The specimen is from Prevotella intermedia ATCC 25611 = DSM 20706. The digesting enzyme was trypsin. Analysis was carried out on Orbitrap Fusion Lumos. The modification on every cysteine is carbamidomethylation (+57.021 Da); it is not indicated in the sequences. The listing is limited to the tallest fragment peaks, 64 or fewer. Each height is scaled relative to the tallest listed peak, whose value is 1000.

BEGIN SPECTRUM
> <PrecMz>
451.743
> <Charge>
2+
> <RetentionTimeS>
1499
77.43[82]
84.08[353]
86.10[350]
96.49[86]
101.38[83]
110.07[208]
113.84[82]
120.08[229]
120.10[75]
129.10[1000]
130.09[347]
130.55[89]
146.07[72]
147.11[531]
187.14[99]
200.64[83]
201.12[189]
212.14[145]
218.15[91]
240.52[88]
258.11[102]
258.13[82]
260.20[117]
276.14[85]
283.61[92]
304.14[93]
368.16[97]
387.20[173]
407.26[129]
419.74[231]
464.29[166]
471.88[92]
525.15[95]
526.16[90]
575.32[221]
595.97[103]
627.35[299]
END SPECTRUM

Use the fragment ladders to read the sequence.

The precursor's neutral mass is 901.471 Da, given m/z 451.743 and charge 2+.

y series from the C-terminal end, starting value H2O + H+ (19.018):
y1 147.11: +128.09 = K
y2 260.20: +113.09 = L/I
y3 407.26: +147.06 = F
y4 464.29: +57.03 = G
y5 627.35: +163.06 = Y
Intact peptide (MH+) less the final y ion: 275.13 = perhaps F + Q, or K + M(+15.99) (order unknown)

Sequence with mass gaps: [gap 275.13]YGFLK. Leu and Ile weigh the same, so both are written L.

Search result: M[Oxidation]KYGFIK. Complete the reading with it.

- M[Oxidation]K: calculated 275.130, observed 275.13
Peptide mass: 901.473 Da (calculated).

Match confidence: 0.99
Annotation: immonium K-NH3 (84.08), immonium L/I (86.10), immonium F (120.08), y1-H2O (129.10), y1-NH3 (130.09), y1 (147.11), b2-CH4SO (212.14), b2-H2O (258.13), y2 (260.20), b2 (276.14), internal-YGF (368.16), y3 (407.26), precursor-CH4SO(2+) (419.74), y4 (464.29), y5 (627.35)